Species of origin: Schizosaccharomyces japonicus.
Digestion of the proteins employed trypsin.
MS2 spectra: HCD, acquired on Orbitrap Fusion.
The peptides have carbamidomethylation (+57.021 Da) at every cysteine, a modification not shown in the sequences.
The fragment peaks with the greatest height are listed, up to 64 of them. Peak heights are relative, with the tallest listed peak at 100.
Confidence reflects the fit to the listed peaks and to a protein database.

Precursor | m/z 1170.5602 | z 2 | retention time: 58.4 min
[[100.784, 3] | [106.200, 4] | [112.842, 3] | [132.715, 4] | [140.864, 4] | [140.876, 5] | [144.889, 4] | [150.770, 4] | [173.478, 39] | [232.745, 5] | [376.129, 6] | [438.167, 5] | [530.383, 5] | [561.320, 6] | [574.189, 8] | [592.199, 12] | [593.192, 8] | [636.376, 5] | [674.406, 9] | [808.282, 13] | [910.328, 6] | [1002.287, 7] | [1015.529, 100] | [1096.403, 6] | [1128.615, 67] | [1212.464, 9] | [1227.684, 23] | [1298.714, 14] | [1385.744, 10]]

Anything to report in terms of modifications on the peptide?
No modifications to list.

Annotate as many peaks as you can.
561.320 y5 | 674.406 y6 +L | 1015.529 y9 +PED | 1128.615 y10 +L | 1227.684 y11 +V | 1298.714 y12 +A | 1385.744 y13 +S | 376.129 b3 +TNC | 592.199 b5 +SE | 808.282 b7 +TD | 1212.464 b11 | 574.189 b5-H2O | 1096.403 b10-NH3

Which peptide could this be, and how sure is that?
TNCSETDFSAVLPEDLEATLK
Confidence: probable

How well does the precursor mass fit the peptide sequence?
The theoretical value, m/z 1170.5492, yields a relative error of +9.4 ppm.

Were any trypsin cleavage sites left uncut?
Zero.

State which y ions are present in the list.
y5, y6, y9, y10, y11, y12 and y13.

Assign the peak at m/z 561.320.
Identity of m/z 561.320: y5 - the last 5 residues (EATLK), charge 1+.